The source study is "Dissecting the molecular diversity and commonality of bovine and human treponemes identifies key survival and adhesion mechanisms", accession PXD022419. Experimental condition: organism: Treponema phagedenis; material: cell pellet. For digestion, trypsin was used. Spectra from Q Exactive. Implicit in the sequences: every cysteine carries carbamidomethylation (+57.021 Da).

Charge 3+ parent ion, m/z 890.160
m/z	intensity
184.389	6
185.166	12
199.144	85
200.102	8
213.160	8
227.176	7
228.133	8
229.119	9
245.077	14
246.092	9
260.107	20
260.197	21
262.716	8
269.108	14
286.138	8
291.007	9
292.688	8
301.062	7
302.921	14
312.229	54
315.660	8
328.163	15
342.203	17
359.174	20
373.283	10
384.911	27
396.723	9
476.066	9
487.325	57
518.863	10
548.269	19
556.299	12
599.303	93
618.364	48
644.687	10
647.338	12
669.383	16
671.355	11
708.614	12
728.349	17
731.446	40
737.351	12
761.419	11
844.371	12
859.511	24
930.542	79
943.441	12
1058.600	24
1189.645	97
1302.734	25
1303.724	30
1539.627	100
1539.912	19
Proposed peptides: {"VVILDEPTTALDVIMQAQIMNLLK": "99%"}
Modifications: none | Explained intensity: 66% | Bonds covered: 13 of 23 | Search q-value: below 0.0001 | Source protein: ABC transporter ATP-binding protein (FUT82_05580, A0AAE6ISN8) | Position in protein: 180-203 | Neutral mass: 2667.458 Da | Residues whose order the peaks leave open: L4-E6, P7-V13, L23-K24
Peak assignments:
260.197,y2
373.283,y3
487.325,y4
618.364,y5
731.446,y6
859.511,y7
930.542,y8
1058.600,y9
1189.645,y10
1302.734,y11
199.144,b2
312.229,b3
669.383,b6
185.166,int VI-CO
200.102,int QA
213.160,int VI
227.176,int IL
228.133,int NL
229.119,int LD
245.077,int DE
246.092,int MN
260.107,int MQ
328.163,int QAQ
342.203,int ILD
359.174,int IMN
599.303,int PTTALD